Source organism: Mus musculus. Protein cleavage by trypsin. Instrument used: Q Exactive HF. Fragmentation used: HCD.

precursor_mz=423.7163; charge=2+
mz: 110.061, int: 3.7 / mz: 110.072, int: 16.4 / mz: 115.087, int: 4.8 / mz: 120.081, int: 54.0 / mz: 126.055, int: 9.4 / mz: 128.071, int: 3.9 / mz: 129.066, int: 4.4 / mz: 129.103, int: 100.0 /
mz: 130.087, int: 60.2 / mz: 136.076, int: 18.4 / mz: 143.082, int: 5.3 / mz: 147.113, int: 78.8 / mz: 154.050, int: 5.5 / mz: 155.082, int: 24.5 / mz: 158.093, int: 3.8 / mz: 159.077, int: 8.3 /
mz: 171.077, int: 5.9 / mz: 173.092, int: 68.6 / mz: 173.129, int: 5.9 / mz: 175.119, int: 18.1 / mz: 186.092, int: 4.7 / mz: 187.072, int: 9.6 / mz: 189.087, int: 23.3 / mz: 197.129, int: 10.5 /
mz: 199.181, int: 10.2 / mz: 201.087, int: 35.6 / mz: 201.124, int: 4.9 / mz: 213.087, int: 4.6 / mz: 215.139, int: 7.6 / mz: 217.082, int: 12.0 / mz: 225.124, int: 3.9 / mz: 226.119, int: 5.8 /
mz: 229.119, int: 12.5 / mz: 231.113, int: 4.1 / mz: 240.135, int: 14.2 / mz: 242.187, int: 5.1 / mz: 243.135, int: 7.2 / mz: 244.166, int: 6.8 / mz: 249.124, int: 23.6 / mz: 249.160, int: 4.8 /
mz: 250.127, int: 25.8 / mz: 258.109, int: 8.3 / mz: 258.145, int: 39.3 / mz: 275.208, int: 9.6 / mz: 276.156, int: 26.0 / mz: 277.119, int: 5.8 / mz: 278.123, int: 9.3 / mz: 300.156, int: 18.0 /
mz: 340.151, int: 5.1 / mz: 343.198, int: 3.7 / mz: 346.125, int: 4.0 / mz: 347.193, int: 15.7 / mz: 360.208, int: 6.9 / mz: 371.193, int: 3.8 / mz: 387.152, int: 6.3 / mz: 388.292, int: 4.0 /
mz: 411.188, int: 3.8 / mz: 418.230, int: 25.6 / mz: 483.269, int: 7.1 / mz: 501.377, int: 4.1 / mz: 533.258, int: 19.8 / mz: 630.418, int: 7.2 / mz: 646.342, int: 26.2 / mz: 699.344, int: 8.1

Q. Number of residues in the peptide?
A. 8 amino acid residues.

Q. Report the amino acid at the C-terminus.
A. That is lysine (K).

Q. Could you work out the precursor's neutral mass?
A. Computed: 845.418 Da. Method: (m/z − 1.00728) × 2.

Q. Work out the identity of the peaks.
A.
- 147.113: y1
- 276.156: y2
- 347.193: y3
- 418.230: y4
- 533.258: y5
- 646.342: y6
- 201.087: b2
- 129.103: y1-H2O
- 130.087: y1-NH3
- 258.145: y2-H2O
- 411.188: b4-H2O
- 173.092: a2
- 258.109: int(DAA)
- 300.156: int(LDA)
- 371.193: int(LDAA)
- 387.152: int(DAAE)

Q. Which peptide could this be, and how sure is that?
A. AELDAAEK - secure

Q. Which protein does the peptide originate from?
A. Aspartyl/asparaginyl beta-hydroxylase (Asph, Q8BSY0), residues 326 to 333.

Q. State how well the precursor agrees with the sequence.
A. Since the calculated m/z is 423.7138, the error works out to +5.9 ppm.

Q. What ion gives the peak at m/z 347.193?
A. At m/z 347.193 the ion is y3, which denotes the last 3 residues (AEK), charge 1+.

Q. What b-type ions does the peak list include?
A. b2.